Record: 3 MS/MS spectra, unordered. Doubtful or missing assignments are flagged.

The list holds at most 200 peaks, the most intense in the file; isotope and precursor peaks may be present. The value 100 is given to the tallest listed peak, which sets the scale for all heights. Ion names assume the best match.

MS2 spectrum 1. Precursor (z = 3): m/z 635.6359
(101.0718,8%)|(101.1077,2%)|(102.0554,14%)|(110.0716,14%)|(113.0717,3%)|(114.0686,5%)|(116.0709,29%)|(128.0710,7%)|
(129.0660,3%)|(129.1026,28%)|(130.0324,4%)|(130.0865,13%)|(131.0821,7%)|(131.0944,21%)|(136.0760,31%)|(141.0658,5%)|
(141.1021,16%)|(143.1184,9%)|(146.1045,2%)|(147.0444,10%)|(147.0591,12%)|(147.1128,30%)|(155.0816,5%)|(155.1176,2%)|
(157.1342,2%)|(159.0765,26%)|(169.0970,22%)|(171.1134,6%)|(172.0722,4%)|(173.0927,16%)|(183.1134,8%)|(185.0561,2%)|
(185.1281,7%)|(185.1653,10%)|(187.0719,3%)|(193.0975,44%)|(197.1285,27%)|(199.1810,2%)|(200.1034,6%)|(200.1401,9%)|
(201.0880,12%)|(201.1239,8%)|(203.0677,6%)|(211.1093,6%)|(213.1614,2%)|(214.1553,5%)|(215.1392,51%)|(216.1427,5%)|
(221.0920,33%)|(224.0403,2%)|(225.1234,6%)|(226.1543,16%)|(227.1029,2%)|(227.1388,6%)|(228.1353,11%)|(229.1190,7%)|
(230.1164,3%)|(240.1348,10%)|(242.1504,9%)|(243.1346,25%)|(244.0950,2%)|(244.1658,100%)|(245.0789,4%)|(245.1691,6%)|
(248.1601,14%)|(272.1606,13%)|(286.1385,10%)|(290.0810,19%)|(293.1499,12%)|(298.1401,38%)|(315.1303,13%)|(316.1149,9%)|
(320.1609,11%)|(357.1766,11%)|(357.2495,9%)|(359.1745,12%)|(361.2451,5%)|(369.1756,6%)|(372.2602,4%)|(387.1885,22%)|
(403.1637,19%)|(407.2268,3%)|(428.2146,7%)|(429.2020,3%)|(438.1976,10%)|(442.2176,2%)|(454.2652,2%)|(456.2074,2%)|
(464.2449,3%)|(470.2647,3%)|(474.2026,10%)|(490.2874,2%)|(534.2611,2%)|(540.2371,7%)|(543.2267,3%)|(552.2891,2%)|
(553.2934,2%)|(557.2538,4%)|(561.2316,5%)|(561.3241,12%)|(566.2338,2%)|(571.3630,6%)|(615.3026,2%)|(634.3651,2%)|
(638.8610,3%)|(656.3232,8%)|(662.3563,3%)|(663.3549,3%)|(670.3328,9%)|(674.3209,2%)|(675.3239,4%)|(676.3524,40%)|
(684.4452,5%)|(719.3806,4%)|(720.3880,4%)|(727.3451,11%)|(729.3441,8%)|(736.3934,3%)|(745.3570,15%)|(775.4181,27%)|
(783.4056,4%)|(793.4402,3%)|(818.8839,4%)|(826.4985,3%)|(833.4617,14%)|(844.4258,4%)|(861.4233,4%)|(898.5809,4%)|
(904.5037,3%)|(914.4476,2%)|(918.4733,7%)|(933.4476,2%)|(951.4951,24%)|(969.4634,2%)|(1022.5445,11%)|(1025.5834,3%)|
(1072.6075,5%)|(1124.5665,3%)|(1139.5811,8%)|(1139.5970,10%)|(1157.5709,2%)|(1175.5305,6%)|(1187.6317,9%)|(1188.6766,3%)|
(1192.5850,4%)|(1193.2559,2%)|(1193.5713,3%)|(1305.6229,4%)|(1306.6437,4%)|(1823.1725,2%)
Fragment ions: y1 +K 147.11 | y2 +T 248.16 | y3 +L 361.25 | y4 +E 490.29 | y5 +A 561.32 | y8 +EVE 918.47 | b2 +AE 201.09 | b3 +N 315.13 | b4 +L 428.21 | b5 +E 557.25 | b6 +V 656.32 | y1-H2O 129.10 | y1-NH3 130.09 | y2-NH3++ 116.07 | y5-H2O++ 272.16 | a2 173.09 | imm. K 101.11 | imm. E 102.06
What it could be:
* AENLEVSDEEVEAELTK	fairly high
Mods: none | Precursor mass error: -2.1 ppm | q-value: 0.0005

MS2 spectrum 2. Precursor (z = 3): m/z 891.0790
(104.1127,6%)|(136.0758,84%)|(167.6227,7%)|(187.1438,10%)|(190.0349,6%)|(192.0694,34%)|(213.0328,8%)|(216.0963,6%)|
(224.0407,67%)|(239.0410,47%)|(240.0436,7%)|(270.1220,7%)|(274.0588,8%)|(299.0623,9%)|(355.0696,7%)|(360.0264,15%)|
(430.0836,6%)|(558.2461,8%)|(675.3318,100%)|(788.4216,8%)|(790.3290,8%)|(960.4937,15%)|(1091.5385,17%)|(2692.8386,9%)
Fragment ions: y6 675.33 | y7 +L 788.42 | y9 +AT 960.49 | y10 +M 1091.54 | b8 790.33 | NT internal 216.10 | imm. Y 136.08
What it could be:
* SIGM[Oxidation]QDAAIDENGYVMATLPSNTEK	low

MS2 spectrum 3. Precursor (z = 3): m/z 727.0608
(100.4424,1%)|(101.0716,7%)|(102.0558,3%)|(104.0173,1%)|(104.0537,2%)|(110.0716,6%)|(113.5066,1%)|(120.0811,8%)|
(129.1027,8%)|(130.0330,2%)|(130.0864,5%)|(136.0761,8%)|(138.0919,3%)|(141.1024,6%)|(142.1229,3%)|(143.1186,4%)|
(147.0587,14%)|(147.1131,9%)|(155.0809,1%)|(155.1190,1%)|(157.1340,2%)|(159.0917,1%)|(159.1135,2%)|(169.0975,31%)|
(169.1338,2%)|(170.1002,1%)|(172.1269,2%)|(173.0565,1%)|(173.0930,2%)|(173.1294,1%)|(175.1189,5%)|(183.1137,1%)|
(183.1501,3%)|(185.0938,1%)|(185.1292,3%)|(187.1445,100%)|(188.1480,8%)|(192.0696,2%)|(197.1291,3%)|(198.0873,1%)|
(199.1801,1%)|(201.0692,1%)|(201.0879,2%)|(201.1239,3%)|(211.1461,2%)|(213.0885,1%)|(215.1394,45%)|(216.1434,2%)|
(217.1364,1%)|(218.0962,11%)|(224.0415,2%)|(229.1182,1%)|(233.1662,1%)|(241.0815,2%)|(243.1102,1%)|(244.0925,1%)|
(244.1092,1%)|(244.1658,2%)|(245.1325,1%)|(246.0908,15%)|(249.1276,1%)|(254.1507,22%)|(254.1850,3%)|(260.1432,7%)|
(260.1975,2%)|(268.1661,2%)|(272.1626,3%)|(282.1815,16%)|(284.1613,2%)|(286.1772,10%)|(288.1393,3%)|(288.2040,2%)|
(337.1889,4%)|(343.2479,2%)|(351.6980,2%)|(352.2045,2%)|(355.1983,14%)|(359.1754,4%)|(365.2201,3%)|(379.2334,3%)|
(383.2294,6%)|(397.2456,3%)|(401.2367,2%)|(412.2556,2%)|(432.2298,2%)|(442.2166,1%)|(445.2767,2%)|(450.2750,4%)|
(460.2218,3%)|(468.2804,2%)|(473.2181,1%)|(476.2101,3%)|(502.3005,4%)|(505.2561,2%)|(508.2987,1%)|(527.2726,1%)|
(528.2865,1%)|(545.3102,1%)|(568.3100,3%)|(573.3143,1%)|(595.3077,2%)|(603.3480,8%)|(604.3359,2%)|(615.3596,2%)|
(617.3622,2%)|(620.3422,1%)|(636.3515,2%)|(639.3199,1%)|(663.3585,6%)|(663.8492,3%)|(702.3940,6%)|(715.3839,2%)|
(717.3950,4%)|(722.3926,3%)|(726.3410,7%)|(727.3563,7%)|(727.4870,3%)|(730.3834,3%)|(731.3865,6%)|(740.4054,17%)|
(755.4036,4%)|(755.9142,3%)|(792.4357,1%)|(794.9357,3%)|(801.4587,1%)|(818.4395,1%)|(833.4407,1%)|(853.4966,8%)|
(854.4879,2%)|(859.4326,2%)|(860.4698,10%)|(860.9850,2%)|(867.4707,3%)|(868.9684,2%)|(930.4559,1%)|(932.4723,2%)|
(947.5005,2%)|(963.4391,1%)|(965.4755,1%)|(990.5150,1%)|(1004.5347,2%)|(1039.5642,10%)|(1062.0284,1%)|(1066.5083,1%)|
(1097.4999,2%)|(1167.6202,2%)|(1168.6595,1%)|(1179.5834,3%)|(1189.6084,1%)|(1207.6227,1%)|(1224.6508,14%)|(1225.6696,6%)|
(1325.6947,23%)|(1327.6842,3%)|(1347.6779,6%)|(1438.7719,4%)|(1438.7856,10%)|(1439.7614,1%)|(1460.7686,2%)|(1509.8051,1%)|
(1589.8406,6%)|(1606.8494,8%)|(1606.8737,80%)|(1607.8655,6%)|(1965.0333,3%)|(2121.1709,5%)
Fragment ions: y1 +K 147.11 | y2 +I 260.20 | y5 +GGA 445.28 | y6 +G 502.30 | y7 +T 603.35 | y8 +H 740.41 | y9 +L 853.50 | y10 +W 1039.56 | y11 +Q 1167.62 | y12 +G 1224.65 | y13 +T 1325.69 | y13++ 663.36 | y14 +I 1438.79 | y15 +A 1509.81 | y15++ 755.40 | y16 +P 1606.87 | y17++ +L 860.47 | y18++ +C[+71.0371] 947.50 | y19 +A 1965.03 | b2 +TI 215.14 | b3 +A 286.18 | b4 +C[+71.0371] 460.22 | b5 +L 573.31 | b8 +PAI 854.49 | y1-H2O 129.10 | y1-NH3 130.09 | y8-H2O 722.39 | y12-NH3 1207.62 | y16-NH3 1589.84 | y16-H2O++ 794.94 | b2-H2O 197.13 | b3-H2O 268.17 | b4-H2O 442.22 | b16-NH3++ 859.43 | a2 187.14 | a4 432.23 | a5 545.31 | PA-CO internal 141.10 | IA-CO internal 157.13 | PA internal 169.10 | LP-CO internal 183.15 | IA internal 185.13 | LP internal 211.15 | AC[+71.0371]-CO internal 218.10 | GGGA internal 243.11 | AC[+71.0371] internal 246.09 | ITG-H2O internal 254.15 | C[+71.0371]L-CO internal 260.14 | ITG internal 272.16 | LPA internal 282.18 | C[+71.0371]L internal 288.14 | IAC[+71.0371] internal 359.18 | PAIT internal 383.23 | TGQW internal 473.22 | PAITGQ internal 568.31 | imm. Q 101.07 | imm. H 110.07 | imm. W 159.09 | PA internal iso1 170.10 | a2 iso1 188.15 | b2 iso1 216.14 | y16 iso1 1607.87
What it could be:
* TIAC[+71.0371]LPAITGQWLHTGGGAIK	fairly high

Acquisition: The sample material stems from Bacillus subtilis subsp. subtilis str. 168. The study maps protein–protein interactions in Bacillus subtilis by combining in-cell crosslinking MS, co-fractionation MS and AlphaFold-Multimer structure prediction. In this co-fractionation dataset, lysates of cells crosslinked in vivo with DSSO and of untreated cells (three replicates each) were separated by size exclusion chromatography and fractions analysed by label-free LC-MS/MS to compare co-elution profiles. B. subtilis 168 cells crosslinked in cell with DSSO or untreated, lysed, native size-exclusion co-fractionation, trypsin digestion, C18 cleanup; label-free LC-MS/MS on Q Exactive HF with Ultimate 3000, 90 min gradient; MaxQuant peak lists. Digestion protease: trypsin.